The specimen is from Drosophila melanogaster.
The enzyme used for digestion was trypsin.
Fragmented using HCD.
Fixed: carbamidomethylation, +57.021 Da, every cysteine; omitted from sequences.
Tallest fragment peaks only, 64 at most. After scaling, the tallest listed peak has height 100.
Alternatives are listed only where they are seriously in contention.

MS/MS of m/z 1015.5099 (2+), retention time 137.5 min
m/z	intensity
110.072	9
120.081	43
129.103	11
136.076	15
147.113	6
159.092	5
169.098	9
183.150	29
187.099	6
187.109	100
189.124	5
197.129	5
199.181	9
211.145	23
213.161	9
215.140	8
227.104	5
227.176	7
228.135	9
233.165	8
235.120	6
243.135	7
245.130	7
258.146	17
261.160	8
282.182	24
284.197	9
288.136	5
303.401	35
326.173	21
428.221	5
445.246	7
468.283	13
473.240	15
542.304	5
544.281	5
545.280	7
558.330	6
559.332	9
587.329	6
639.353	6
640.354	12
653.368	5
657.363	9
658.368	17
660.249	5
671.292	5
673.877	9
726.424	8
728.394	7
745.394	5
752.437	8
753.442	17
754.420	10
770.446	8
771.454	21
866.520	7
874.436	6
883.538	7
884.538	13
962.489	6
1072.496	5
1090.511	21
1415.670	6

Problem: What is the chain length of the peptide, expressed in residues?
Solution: 19 residues in total.

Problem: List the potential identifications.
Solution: IVAFQDAETDPIDFPIAPA
Probability correct: 99%
Competing matches: none found

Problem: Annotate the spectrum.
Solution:
  120.081 immonium F
  169.098 y2-18
  187.109 y2
  213.161 b2
  258.146 y3
  282.182 internal PIA
  284.197 b3
  326.173 internal DPI
  468.283 y5
  473.240 internal PIDF
  542.304 b5-17
  559.332 b5
  745.394 b7
  874.436 b8
  1072.496 b10-18
  1090.511 b10
  1415.670 b13

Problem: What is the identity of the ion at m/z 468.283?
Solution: At m/z 468.283 the ion is y5, which denotes the last 5 residues (PIAPA), charge 1+.

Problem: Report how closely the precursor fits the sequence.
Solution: Taking 1015.5095 as the calculated m/z, the error equals +0.4 ppm.

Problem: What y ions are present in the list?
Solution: y2, y3 and y5.

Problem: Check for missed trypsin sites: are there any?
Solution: None.